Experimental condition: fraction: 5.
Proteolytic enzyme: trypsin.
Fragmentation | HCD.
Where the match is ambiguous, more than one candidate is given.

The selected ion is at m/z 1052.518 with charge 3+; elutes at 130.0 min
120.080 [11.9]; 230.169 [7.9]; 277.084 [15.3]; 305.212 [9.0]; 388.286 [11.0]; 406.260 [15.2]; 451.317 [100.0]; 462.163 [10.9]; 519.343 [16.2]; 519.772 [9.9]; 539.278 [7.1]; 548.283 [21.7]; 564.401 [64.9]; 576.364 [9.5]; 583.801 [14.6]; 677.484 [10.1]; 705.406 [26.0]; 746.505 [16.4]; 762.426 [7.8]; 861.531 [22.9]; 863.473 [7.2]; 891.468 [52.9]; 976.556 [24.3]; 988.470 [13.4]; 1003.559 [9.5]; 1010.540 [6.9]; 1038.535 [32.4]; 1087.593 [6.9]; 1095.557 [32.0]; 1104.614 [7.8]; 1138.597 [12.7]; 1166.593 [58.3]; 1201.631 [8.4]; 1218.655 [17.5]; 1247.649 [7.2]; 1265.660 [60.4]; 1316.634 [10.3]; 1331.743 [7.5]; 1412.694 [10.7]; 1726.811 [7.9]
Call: (tmtpro)-TLGEGEFGAVM(ox)EGQLNQDDS(ph)ILK(tmtpro) [very high, 99%]
Mods: a TMTpro tag on the N-terminus, oxidation on M11, phosphorylation on S20 and a TMTpro tag on K23
Molecular formula: C120[13C]14H218N29[15N]4O49PS
Calculated mass: 3154.5391 Da
Bond coverage: 16 of 22
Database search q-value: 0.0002
Observed mass: 3154.532 Da
Order taken from the database: E12-Q14, N16-S20
Explained peaks: [(451.32, "y1"), (564.40, "y2"), (1265.66, "b10"), (1166.59, "b9"), (891.47, "b6"), (1038.54, "b7"), (1095.56, "b8"), (705.41, "b4"), (976.56, "y6-H3PO4"), (861.53, "y5-H3PO4"), (1218.66, "y8-H3PO4"), (746.51, "y4-H3PO4"), (519.34, "b2"), (277.08, "int(M(ox)E)"), (406.26, "b1"), (1138.60, "a9"), (120.08, "imm. F"), (462.16, "int(M(ox)EGQ)"), (1412.69, "b11"), (1316.63, "y8"), (677.48, "y3"), (576.36, "b3"), (305.21, "whole tag"), (1726.81, "b14"), (762.43, "b5"), (1104.61, "y7-H3PO4"), (1331.74, "y9-H3PO4"), (863.47, "a6"), (1247.65, "b10-H2O"), (1010.54, "a7")]